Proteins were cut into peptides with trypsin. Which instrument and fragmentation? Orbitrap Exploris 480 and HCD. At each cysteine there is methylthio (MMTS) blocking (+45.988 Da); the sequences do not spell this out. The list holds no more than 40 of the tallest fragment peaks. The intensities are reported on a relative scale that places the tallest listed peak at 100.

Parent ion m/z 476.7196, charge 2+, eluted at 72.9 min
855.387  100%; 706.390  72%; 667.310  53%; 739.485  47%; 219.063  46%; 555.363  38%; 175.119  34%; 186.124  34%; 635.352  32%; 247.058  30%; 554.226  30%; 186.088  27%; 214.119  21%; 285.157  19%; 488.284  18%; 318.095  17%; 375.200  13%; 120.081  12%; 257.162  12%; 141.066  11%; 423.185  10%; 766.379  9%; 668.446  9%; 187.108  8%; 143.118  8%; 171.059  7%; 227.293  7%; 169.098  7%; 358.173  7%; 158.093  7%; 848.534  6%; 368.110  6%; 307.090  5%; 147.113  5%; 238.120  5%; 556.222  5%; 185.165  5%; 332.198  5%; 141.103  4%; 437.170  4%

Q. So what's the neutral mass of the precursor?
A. 951.425 Da, from (m/z − 1.00728) × 2.

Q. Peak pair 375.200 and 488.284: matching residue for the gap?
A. The match is leucine or isoleucine (L/I): gap 113.084, residue mass 113.084.

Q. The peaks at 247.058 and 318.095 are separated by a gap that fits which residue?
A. The observed gap, 71.037, agrees with the residue mass of alanine (A), 71.037.

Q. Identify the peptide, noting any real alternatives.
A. PCAFLAER (90%)

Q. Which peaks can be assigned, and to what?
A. F immonium (120.081); y1-NH3 (158.093); y1 (175.119); a2 (219.063); b2 (247.058); b3 (318.095); internal AFL (332.198); y3-NH3 (358.173); internal CAF (368.110); y3 (375.200); y4 (488.284); y5 (635.352); y6 (706.390); y7 (855.387)

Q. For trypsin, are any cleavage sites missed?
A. No missed cleavages.